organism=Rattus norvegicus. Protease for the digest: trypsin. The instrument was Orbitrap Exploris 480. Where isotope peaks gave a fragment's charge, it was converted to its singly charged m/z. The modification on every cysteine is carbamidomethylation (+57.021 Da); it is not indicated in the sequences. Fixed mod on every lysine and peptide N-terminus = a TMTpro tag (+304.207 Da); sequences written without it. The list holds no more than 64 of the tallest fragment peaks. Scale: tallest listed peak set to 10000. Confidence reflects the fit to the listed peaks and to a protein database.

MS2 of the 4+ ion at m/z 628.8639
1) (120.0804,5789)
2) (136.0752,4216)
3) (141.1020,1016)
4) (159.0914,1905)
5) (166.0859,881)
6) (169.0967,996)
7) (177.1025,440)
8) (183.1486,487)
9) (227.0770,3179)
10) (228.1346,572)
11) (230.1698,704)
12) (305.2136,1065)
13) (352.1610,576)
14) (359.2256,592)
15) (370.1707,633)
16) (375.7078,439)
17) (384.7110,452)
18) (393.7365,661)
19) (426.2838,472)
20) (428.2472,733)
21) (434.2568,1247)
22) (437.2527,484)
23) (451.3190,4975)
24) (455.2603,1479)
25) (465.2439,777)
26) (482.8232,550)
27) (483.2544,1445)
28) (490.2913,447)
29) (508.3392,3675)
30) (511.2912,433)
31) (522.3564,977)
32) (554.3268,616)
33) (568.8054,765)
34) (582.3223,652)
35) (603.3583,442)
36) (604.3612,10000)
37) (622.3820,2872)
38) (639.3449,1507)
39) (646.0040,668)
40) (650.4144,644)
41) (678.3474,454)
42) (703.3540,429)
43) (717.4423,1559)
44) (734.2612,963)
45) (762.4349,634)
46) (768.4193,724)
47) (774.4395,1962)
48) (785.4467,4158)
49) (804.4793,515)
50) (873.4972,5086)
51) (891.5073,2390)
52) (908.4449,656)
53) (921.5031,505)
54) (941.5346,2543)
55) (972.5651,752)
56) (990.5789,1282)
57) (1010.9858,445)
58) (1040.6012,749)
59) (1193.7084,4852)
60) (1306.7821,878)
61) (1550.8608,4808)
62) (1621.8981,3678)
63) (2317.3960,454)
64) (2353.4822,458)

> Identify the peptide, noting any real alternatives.
* ELGLSSVPASGGLVGVYNGK (0.99)

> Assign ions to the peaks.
{"136.0752": "imm. Y", "141.1020": "int(PA-28)", "169.0967": "int(PA)", "228.1346": "int(GGL)", "305.2136": "cleaved tag", "370.1707": "int(PASGG)", "384.7110": "y4-17^2+", "434.2568": "b1", "451.3190": "y1", "483.2544": "int(PASGGL)", "508.3392": "y2", "604.3612": "b3", "622.3820": "y3", "717.4423": "b4", "768.4193": "y4-17", "785.4467": "y4", "804.4793": "b5", "873.4972": "b6-18", "891.5073": "b6", "941.5346": "y6", "972.5651": "b7-18", "990.5789": "b7", "1040.6012": "y7"}

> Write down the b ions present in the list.
b1, b3, b4, b5, b6 and b7.

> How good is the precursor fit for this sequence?
The error is +2.8 ppm, given a calculated m/z of 628.8621.

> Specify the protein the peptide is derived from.
Prenylcysteine oxidase 1 (Pcyox1, Q99ML5), residues 105 to 124.

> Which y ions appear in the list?
y1, y2, y3, y4, y6 and y7.